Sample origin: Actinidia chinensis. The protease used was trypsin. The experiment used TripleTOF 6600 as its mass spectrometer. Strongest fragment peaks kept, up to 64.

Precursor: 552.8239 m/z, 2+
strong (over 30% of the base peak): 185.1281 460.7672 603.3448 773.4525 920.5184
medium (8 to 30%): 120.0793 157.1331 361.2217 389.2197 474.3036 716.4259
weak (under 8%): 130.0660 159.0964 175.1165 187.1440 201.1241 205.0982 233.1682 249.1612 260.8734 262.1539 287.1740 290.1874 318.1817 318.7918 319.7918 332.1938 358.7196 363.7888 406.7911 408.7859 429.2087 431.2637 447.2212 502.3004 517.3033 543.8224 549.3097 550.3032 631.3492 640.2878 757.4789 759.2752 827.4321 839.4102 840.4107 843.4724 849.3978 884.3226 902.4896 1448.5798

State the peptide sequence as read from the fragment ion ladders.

The 2+ precursor at m/z 552.8239 corresponds to a neutral mass of 1103.633 Da.

y ladder, read from the C-terminal end, beginning with water plus a proton (19.018):
y1 175.1165: +156.0987 = R
y2 262.1539: +87.0374 = S
y3 361.2217: +99.0678 = V
y4 474.3036: +113.0819 = L/I
y5 603.3448: +129.0412 = E
y6 716.4259: +113.0811 = L/I
y7 773.4525: +57.0266 = G
y8 920.5184: +147.0659 = F
From the end of the y ladder to the whole peptide (MH+): 184.12 = a gap that could be A + L/I

b ions read from the N-terminal end; the starting point is a proton (1.007):
b2 185.1281: +184.1208 = a gap that could be A + L/I
b3 332.1938: +147.0657 = F
b4 389.2197: +57.0259 = G
b5 502.3004: +113.0807 = L/I
b6 631.3492: +129.0488 = E

Sequence with mass gaps: <184.1208>FGLELVSR. Leu and Ile weigh the same, so both are written L.

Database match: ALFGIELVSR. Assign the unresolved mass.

Gap 184.1208 -> AL (184.121)
Whole peptide: calculated 1103.634 Da, measured 1103.633.

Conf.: 99%
Assigned peaks: y1 (175.1165); y2 (262.1539); y3 (361.2217); y4 (474.3036); y5 (603.3448); y6 (716.4259); y6++ (358.7196); y7 (773.4525); y8 (920.5184); y8++ (460.7672); y9++ (517.3033); b2 (185.1281); b3 (332.1938); b4 (389.2197); b5 (502.3004); b6 (631.3492); a2 (157.1331); precursor-H2O++ (543.8224); internal-FG (205.0982); internal-LFG (318.1817); internal-LFGI (431.2637); internal-FGIE (447.2212); immonium F (120.0793)